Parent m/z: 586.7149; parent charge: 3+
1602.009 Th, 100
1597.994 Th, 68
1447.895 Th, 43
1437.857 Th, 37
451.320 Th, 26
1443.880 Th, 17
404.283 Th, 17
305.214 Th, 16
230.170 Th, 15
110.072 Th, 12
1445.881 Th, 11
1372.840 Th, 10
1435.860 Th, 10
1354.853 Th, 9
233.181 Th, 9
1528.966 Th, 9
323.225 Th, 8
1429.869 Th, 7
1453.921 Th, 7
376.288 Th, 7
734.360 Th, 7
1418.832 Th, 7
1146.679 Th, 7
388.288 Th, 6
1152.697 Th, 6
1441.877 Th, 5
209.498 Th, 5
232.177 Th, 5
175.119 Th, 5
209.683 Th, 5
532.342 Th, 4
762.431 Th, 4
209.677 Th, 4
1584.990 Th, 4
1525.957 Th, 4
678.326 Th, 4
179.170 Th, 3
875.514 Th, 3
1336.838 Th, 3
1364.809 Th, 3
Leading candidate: [TMTpro]-VQETLK[TMTpro]K[TMTpro]
Assignment confidence: 90%
Close rivals: none close
Chemical formula: C61[13C]21H143N13[15N]6O21 | Theoretical neutral mass: 1757.1233 Da | Precursor mass error: -0.2 ppm | Share of listed intensity explained: 17% | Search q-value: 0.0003 | Protein: Programmed cell death 6-interacting protein-like (LOC103061131, A0A9F2WI52) | Residues: 163-169 | Protein's organism: Python bivittatus | Precursor neutral mass: 1757.123 Da
Fragment ions:
305.214  intact tag
376.288  a1
404.283  b1
451.320  y1
532.342  b2
762.431  b4
875.514  b5
1336.838  y6-H2O
1354.853  y6

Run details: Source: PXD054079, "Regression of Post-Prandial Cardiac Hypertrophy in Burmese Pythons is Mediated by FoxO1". This one is from Python bivittatus. Conditions of this sample: material: heart ventricle tissue; mixed: pooled feeding timepoints (TMT multiplex). The enzyme used for digestion was trypsin. MS/MS acquired on Q Exactive HF-X. Charge deconvolution was applied to those fragments whose charge was readable.